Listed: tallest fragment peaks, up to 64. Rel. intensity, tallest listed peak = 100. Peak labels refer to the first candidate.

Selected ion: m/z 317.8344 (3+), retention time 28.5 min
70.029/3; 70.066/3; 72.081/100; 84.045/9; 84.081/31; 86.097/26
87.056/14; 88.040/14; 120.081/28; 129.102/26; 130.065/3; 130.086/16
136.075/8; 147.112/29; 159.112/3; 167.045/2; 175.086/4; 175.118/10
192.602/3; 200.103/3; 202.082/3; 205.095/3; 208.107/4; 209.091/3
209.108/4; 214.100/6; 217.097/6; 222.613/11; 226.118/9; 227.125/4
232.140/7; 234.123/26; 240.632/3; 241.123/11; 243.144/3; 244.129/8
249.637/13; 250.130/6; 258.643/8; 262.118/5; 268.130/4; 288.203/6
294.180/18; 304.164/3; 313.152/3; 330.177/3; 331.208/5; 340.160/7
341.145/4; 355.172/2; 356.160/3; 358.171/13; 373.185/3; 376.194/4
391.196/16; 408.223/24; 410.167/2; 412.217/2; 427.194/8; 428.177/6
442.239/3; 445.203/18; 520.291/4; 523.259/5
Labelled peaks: 147.112 y1 +K | 294.180 y2 +F | 408.223 y3 +N | 244.129 b2 +DK | 358.171 b3 +N | 445.203 b4 +S | 129.102 y1-H2O | 130.086 y1-NH3 | 391.196 y3-NH3 | 226.118 b2-H2O | 340.160 b3-H2O | 341.145 b3-NH3 | 427.194 b4-H2O | 428.177 b4-NH3 | 214.100 b4-H2O²⁺ | 88.040 a1 | 330.177 a3 | 202.082 internal NS | 234.123 internal NF-CO | 243.144 internal KN | 262.118 internal NF | 72.081 immonium V | 84.081 immonium K-NH3 | 87.056 immonium N | 120.081 immonium F
Proposed peptide: DKNSVNFK
P(correct): 0.99
Mods: none
Calculated monoisotopic mass: 950.4821 Da
Mass error: -0.8 ppm
Cleavages seen: 6 of 7
Protein: X-ray repair cross-complementing protein 6 (Xrcc6, P23475)
Protein positions: 91-98

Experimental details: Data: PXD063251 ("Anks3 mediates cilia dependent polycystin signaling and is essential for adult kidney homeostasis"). Species: Mus musculus. Recorded for this sample: strain: Pkd1 flox/flox; Pax8rtTA; TetOCre; material: primary kidney cell culture; extract: anti-Anks3 immunoprecipitate, 75 kDa gel band. The proteins underwent trypsin digestion. Data acquired on Q Exactive Plus.